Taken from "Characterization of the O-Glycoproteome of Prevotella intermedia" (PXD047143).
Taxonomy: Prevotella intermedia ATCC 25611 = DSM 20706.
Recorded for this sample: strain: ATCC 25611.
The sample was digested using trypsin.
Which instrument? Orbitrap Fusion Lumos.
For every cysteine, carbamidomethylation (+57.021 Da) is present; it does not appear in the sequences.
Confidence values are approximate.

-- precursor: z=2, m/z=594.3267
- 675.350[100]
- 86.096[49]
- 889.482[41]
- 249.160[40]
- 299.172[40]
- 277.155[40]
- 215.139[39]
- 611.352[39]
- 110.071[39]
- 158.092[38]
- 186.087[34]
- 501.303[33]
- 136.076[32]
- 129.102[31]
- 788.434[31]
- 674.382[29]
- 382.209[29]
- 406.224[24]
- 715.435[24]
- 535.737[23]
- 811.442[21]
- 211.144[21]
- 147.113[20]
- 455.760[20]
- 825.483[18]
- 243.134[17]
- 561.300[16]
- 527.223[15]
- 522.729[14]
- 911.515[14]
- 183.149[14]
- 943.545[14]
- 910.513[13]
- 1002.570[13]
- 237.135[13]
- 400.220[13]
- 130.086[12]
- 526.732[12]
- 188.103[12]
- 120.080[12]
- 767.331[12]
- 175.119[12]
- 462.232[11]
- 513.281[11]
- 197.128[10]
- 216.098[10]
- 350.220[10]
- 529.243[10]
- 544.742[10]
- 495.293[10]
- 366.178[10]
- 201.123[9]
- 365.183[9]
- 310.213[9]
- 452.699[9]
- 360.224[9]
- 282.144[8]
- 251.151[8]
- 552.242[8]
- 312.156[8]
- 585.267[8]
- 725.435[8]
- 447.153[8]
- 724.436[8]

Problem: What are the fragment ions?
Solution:
m/z 675.35: y6
m/z 86.10: immonium L/I
m/z 889.48: y8
m/z 299.17: b3
m/z 611.35: y6-64
m/z 158.09: a2
m/z 186.09: b2
m/z 129.10: y1-18
m/z 788.43: y7
m/z 382.21: b4-18
m/z 147.11: y1
m/z 825.48: y8-64
m/z 1002.57: y9
m/z 400.22: b4
m/z 130.09: y1-17
m/z 529.24: int(PAM(ox)NV)
m/z 495.29: b5-18
m/z 360.22: y3
m/z 282.14: b3-17
m/z 724.44: y7-64

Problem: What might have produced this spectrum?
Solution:
#1 NALTLPAM(ox)NVK (99%)

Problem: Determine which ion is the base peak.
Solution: The signal at m/z 675.350 corresponds to y6, namely the last 6 residues (PAMNVK), charge 1+.

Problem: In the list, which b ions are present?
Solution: b2, b3 and b4.